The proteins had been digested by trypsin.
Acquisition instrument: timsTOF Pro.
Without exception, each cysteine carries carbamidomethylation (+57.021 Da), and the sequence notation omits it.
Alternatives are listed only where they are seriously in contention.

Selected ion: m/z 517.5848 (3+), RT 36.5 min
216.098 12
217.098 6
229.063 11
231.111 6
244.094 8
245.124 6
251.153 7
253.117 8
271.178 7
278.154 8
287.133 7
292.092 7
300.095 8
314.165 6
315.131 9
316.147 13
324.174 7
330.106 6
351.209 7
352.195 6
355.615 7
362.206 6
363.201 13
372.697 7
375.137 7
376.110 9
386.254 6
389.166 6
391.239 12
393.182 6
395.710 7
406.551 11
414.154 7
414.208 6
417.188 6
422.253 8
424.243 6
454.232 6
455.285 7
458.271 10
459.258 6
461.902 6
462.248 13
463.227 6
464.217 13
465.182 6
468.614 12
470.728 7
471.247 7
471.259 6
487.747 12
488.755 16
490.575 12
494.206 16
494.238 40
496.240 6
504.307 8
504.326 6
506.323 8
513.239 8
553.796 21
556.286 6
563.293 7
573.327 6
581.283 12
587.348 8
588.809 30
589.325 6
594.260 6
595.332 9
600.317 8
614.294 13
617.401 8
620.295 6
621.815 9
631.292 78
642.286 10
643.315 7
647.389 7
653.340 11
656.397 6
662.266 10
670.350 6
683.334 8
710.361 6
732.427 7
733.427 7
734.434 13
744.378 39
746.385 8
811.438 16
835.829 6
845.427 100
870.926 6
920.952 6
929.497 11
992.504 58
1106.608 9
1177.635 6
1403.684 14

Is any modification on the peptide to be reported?
No, none.

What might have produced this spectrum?
1. MNEALFTIHMTSR	high, 99%

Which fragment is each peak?
229.063 → b2-NH3+
245.124 → y2-NH3+
315.131 → int(NEA)
316.147 → y5++
362.206 → int(LFT)
363.201 → y3+
372.697 → y6++
375.137 → b3+
414.208 → y7-H2O++
487.747 → y8-H2O++
494.238 → y4+
588.809 → y10++
631.292 → y5+
653.340 → y11++
710.361 → y12++
744.378 → y6+
845.427 → y7+
992.504 → y8+

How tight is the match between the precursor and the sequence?
Taking 517.5866 as the calculated m/z, the error equals -3.6 ppm.

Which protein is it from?
Transmembrane protein (CCNA_00503, A0A0H3C3W3), residues 35 to 47.